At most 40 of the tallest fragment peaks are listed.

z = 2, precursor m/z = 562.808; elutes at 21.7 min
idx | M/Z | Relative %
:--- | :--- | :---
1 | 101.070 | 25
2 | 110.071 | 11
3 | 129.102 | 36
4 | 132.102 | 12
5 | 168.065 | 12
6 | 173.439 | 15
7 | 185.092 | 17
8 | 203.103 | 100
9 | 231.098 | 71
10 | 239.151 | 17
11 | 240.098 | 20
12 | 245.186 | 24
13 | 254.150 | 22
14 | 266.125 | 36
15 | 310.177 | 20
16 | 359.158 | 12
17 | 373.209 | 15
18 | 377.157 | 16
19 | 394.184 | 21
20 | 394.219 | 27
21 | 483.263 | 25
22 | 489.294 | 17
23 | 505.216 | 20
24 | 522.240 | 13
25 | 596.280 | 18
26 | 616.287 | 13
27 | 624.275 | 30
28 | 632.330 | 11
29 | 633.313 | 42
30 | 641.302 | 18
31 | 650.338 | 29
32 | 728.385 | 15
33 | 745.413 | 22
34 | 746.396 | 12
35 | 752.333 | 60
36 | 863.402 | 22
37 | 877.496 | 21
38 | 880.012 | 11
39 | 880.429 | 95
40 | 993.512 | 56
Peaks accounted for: 132.10 y1 | 245.19 y2 | 231.10 b2 | 359.16 b3 | 624.28 b5 | 752.33 b6 | 880.43 b7 | 993.51 b8 | 877.50 y7-NH3 | 863.40 b7-NH3 | 203.10 a2 | 596.28 a5 | 266.13 internal-QH | 394.18 internal-QQH | 394.22 internal-HQK | 522.24 internal-QQHQ | 101.07 Imm-Q | 110.07 Imm-H
Candidates, best first:
  TEQQHQKII (99%)
Molecular formula: C48H81N15O16
Monoisotopic mass: 1123.5986 Da
Explained intensity: 61%
Protein match: Class E basic helix-loop-helix protein 41 (BHLHE41, Q9C0J9)
Position in protein: 103-111
Species: Homo sapiens

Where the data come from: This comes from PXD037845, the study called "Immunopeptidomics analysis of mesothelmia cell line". Organism of origin: Homo sapiens. HLA class I immunopeptidome of a patient-derived epithelioid mesothelioma cell line, explored to find candidate tumor antigens (cancer testis antigens, endogenous retrovirus-derived and modified peptides) for vaccines. HLA-I peptides were immunoprecipitated from one cell line and fractionated into 10 pooled RP-HPLC fractions, each analysed by LC-MS/MS. Undigested sample; no protease applied. The mass spectrometer used for acquisition was Orbitrap Fusion.